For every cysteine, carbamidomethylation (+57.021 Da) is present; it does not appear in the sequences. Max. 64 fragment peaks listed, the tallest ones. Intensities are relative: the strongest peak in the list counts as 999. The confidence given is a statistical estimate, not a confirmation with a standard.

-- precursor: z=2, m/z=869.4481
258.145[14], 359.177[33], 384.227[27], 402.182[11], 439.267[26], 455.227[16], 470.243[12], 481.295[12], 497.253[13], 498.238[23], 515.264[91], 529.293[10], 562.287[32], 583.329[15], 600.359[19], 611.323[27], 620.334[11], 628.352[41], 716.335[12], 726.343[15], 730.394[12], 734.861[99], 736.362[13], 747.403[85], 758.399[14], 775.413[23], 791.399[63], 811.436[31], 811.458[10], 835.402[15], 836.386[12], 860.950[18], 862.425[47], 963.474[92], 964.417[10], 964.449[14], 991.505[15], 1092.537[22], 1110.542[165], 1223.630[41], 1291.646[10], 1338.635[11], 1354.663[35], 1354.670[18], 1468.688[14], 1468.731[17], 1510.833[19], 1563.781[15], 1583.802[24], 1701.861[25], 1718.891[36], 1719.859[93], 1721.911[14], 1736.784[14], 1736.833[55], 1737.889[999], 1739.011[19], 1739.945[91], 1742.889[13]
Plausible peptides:
  GVINMIFTDGKNTAEK: 99%
Calculated mass: 1736.8767 Da; Precursor error: +2.8 ppm; Matched intensity: 74%; Bond coverage: 9 of 15; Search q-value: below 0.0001; Organism: Chryseobacterium nematophagum; Order not fixed by the main ion series: G1-V2, G10-K11, N12-K16
Interpreted peaks: 1737.889 (prec); 1110.542 (y10); 734.861 (y13^2+); 963.474 (y9); 515.264 (b5); 747.403 (y7); 791.399 (y14^2+); 862.425 (y8); 628.352 (b6); 1223.630 (y11); 359.177 (int. INM); 562.287 (y5); 384.227 (b4); 611.323 (b6-17); 498.238 (b5-17); 775.413 (b7); 1092.537 (y10-18); 600.359 (a6); 1354.670 (y12); 1468.731 (y13); 991.505 (b9); 1563.781 (y14-18); 726.343 (y13-17^2+); 258.145 (y2-18); 758.399 (b7-17); 497.253 (b5-18)

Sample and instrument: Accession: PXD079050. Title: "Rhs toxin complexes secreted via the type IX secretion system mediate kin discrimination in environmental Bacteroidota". Sampled organism(s): Chryseobacterium nematophagum. Sample conditions: material: culture supernatant (secreted proteins); time: overnight culture; extract: TCA precipitation. Protease used: trypsin. MS used: timsTOF HT.